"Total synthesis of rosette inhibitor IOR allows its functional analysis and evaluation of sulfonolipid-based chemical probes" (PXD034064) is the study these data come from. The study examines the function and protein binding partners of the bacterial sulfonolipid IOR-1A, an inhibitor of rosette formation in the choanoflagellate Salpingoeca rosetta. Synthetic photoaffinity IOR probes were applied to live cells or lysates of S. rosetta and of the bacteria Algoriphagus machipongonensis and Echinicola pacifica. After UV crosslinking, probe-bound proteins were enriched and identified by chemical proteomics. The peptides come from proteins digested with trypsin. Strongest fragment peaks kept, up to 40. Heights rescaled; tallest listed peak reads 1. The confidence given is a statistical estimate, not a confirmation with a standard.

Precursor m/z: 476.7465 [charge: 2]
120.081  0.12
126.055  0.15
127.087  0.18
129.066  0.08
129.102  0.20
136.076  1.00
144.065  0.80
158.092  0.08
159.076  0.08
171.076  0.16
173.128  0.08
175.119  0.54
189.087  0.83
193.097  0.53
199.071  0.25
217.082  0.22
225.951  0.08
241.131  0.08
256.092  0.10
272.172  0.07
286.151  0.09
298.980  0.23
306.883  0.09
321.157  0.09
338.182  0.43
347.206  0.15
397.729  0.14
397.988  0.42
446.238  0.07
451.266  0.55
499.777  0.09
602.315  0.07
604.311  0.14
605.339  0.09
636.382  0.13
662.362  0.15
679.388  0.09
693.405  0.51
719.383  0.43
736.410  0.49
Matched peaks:
136.076	immonium Y
189.087	a2
451.266	y3
175.119	y1
736.410	y6
719.383	y6-NH3
338.182	y2
199.071	b2-H2O
217.082	b2
662.362	y5-NH3
256.092	b3-H2O
321.157	y2-NH3
286.151	int(GGK[+43.0058])
679.388	y5
605.339	y4-NH3
158.092	y1-NH3
159.076	int(TG)
Possible sequences:
1. DTGGK[+43.0058]IYR: 0.90
Modified residues: carbamylation on K5 | Chemical formula: C40H65N13O14 | Error: +1.1 ppm | Intensity explained: 55% | Cleavages seen: 5 of 7 | From protein: Protein transport protein Sec24C (PTSG_12763, F2UK84) | Precursor neutral mass: 951.478 Da